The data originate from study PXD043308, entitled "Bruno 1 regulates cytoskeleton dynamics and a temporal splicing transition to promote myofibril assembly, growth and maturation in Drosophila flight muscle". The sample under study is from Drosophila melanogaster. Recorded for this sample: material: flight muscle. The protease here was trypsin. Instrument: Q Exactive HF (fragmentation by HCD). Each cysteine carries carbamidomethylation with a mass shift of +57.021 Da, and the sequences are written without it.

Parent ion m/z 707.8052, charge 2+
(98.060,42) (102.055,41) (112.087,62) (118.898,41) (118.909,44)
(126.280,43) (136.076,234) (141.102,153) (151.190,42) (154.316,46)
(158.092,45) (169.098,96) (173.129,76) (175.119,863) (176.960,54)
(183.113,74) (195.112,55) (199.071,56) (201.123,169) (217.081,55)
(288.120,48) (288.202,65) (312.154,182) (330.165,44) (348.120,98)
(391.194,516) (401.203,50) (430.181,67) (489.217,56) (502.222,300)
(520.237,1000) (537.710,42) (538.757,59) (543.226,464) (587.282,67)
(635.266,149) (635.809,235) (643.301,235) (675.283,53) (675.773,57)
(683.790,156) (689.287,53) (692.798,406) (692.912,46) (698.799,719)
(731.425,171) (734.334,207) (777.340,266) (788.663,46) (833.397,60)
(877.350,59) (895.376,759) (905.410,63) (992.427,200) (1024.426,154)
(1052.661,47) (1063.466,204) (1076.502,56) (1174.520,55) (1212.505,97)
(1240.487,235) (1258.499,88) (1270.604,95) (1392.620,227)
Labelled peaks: 175.119 is y1 +R, 391.194 is y3 +SE, 520.237 is y4 +E, 635.266 is y5 +D, 777.340 is y7 +AA, 992.427 is y9 +SQ, 1063.466 is y10 +A, 201.123 is b2 +LS, 895.376 is b9, 1024.426 is b10 +E, 1240.487 is b12 +SE, 158.092 is y1-NH3, 502.222 is y4-H2O, 183.113 is b2-H2O, 173.129 is a2, 1212.505 is a12, 698.799 is parent-H2O 2+, 199.071 is ES-H2O internal, 217.081 is ES internal, 102.055 is imm(E), 112.087 is imm(R-NH3)
Assignment: LSEASQAADESER and a sodium ion in place of a proton (+21.982 Da), position not fixed by the fragments, 0.90